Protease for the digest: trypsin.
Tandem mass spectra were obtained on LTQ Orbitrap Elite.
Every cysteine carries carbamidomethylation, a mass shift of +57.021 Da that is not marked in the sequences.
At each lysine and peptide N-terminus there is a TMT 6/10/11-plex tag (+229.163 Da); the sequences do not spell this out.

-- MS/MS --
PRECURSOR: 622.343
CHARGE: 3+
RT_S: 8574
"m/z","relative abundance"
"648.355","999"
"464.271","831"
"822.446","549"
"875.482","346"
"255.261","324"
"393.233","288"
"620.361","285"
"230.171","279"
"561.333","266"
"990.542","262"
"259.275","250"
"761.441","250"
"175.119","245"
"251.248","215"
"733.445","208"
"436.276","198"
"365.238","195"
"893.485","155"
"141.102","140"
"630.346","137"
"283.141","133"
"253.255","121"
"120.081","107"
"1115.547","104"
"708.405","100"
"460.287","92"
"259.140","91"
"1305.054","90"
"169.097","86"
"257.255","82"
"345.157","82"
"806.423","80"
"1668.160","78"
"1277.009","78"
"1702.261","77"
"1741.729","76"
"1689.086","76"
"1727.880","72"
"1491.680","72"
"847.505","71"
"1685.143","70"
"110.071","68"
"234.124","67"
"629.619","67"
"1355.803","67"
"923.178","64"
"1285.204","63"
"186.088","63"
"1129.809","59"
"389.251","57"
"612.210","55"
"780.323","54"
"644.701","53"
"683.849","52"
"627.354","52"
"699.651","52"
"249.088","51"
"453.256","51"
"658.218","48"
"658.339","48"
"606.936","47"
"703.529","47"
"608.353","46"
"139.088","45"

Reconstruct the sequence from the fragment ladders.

For the precursor at m/z 622.343 in charge state 3+, the neutral mass is 1864.007 Da.

The y series is read from the C-terminus and starts from water plus a proton (19.018):
y1 175.119: +156.101 = R
y3 389.251: +214.132 = a gap that may be L/I + T (this step gives no order)
y4 460.287: +71.036 = A
y6 708.405: +248.118 = a gap that may be F + T (this step gives no order)
y7 822.446: +114.041 = N
y8 893.485: +71.039 = A
y9 990.542: +97.057 = P
Last y ion to whole peptide (MH+): 874.47 = a gap (residues unknown)

Stepping through the b ions from the N-terminus, beginning from a proton (1.007):
b1 393.233: +392.226 = Y with the terminal +229.16
b2 464.271: +71.038 = A
b4 648.355: +184.084 = a gap that may be P + S (this step gives no order)
b5 761.441: +113.086 = L/I
b6 875.482: +114.041 = N

Result: YA<184.084>LNPAN<248.118>A<214.132>R, incomplete where a mass is shown. Mass does not tell L from I, so L stands for either.

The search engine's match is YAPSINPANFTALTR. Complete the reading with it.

184.084 Da is PS, whose residues add up to 184.085.
248.118 Da is FT, whose residues add up to 248.116.
214.132 Da is LT, whose residues add up to 214.132.
Its calculated mass is 1864.005 Da, and the precursor gives 1864.007.

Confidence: confident, 99%
Peak annotations: 175.119 y(1), 389.251 y(3), 460.287 y(4), 708.405 y(6), 822.446 y(7), 893.485 y(8), 990.542 y(9), 393.233 b(1), 464.271 b(2), 648.355 b(4), 761.441 b(5), 875.482 b(6), 259.140 y(2)-NH3, 630.346 b(4)-H2O, 365.238 a(1), 436.276 a(2), 620.361 a(4), 733.445 a(5), 141.102 AP-CO internal, 169.097 AP internal, 186.088 AN internal, 283.141 NPA internal, 120.081 F immonium, 230.171 whole tag